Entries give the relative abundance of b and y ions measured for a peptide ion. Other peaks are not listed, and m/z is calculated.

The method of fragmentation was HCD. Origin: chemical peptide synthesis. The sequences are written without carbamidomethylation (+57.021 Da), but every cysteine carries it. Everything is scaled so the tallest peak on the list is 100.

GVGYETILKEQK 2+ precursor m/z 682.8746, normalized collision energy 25
147.113 12 y1
157.097 14 b2
214.119 11 b3
275.171 19 y2
377.182 8 b4
404.214 13 y3
430.266 2 y7(2+)
494.787 4 y8(2+)
506.225 8 b5
532.309 21 y4
576.319 19 y9(2+)
604.830 100 y10(2+)
607.272 4 b6
609.822 1 b11(2+)
645.393 30 y5
654.364 7 y11(2+)
720.356 7 b7
758.477 16 y6
833.440 7 b8
859.525 38 y7
961.535 3 b9
988.567 37 y8
1090.578 15 b10
1151.631 3 y9
1208.652 20 y10
1218.636 9 b11

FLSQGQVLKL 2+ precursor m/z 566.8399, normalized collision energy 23
132.102 2 y1
260.197 22 y2
261.160 38 b2
348.192 6 b3
373.281 7 y3
436.764 10 y8(2+)
472.349 4 y4
476.250 3 b4
493.306 4 y9(2+)
501.293 5 b9(2+)
600.408 2 y5
657.429 15 y6
661.330 3 b6
760.399 8 b7
785.488 8 y7
872.520 100 y8
985.604 6 y9
1001.578 2 b9

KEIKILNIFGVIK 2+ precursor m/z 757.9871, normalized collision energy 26
147.113 49 y1
258.145 18 b2
260.197 68 y2
359.265 8 y3
371.229 65 b3
416.287 24 y4
499.324 46 b4
563.355 24 y5
572.876 18 y10(2+)
578.858 18 b10(2+)
612.408 53 b5
628.392 49 b11(2+)
629.418 69 y11(2+)
676.439 11 y6
684.934 70 b12(2+)
693.940 78 y12(2+)
725.492 29 b6
790.482 48 y7
839.535 11 b7
903.566 90 y8
952.619 18 b8
1016.650 100 y9
1099.687 12 b9
1144.745 59 y10
1156.709 10 b10
1255.777 47 b11
1257.829 44 y11
1368.861 15 b12

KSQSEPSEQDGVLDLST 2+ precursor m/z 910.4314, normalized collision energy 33
120.066 8 y1
207.098 38 y2
216.134 6 b2
320.182 6 y3
344.193 10 b3
431.225 10 b4
435.209 3 y4
437.201 2 b8(2+)
501.230 6 b9(2+)
548.293 4 y5
558.744 8 b10(2+)
560.267 100 b5
587.255 38 b11(2+)
636.789 22 b12(2+)
657.320 6 b6
693.331 4 b13(2+)
744.352 10 b7
750.844 7 b14(2+)
807.386 2 b15(2+)
873.395 20 b8
1001.453 14 b9
1116.480 16 b10
1173.502 28 b11
1260.595 3 y12
1272.570 23 b12
1385.654 6 b13
1500.681 6 b14

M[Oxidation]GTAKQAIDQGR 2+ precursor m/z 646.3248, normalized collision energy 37
175.119 13 y1
205.064 43 b2
232.140 10 y2
306.112 18 b3
360.199 100 y3
377.149 2 b4
458.254 10 y8(2+)
475.226 27 y4
493.773 9 y9(2+)
544.296 6 y10(2+)
572.807 9 y11(2+)
588.310 29 y5
633.302 2 b6
659.347 78 y6
704.340 3 b7
787.406 87 y7
915.501 50 y8
932.451 2 b9
986.538 30 y9
1087.585 7 y10
1144.607 5 y11

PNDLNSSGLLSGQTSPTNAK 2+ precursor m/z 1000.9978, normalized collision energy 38
147.113 22 y1
212.103 24 b2
218.150 15 y2
327.130 100 b3
332.193 23 y3
440.214 20 b4
530.293 86 y5
554.257 8 b5
617.325 27 y6
641.289 5 b6
718.373 20 y7
846.432 6 y8
903.453 20 y9
990.485 28 y10
1103.569 7 y11
1273.675 6 y13